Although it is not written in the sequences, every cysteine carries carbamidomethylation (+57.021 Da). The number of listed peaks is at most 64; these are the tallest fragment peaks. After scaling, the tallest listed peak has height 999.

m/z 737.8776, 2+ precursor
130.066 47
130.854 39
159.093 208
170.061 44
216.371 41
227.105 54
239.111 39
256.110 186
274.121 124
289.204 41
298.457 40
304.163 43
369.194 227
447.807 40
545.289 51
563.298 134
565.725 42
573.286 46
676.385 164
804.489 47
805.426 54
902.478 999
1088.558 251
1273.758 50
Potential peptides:
- WSIWPELPAYGR	0.99
Modified residues: none
Molecular formula: C72H99N17O17
Theoretical neutral mass: 1473.7405 Da
Precursor error: +0.1 ppm
Explained intensity: 83%
Bonds covered: 6 of 11
Cleavage: one end was not made by the enzyme
Order taken from the database: W1-S2, P8-R12
Assigned peaks:
130.066 47 ?
130.854 39 ?
159.093 208 imm(W)
170.061 44 ?
216.371 41 ?
227.105 54 PE internal
239.111 39 ?
256.110 186 b2-H2O
274.121 124 b2
289.204 41 ?
298.457 40 ?
304.163 43 ?
369.194 227 b3-H2O
447.807 40 ?
545.289 51 a4
563.298 134 y5
565.725 42 ?
573.286 46 b4
676.385 164 y6
804.489 47 ?
805.426 54 y7
902.478 999 y8
1088.558 251 y9
1273.758 50 ?

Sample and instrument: The enzyme used for digestion was trypsin. Fragmentation: HCD; instrument: Orbitrap Exploris 480.